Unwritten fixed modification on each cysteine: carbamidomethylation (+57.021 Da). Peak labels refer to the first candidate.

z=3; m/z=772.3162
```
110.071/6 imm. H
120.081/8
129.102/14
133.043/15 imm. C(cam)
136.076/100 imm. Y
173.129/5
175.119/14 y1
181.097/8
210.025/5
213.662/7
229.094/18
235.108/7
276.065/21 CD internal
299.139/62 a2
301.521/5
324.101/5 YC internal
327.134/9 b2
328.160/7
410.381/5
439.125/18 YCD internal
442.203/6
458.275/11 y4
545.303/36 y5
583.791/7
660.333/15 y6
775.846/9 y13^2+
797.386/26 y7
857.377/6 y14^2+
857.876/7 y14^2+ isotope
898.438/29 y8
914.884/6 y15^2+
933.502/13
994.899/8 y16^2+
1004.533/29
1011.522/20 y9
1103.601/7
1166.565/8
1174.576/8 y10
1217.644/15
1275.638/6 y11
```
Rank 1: YYCDYCDTYLTHDSPSVR (prob. 99%)
PTMs: only the fixed ones | Calculated monoisotopic mass: 2313.9307 Da | Explained intensity: 72% | Bond coverage: 13 of 17 | From protein: U1 small nuclear ribonucleoprotein C (DPMN_001532, A0A9D4MJZ7) | Observed mass: 2313.927 Da

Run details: Organism: Dreissena rostriformis bugensis. Sample conditions: material: digestive gland. Enzyme: trypsin. For these measurements the instrument was Q Exactive HF-X.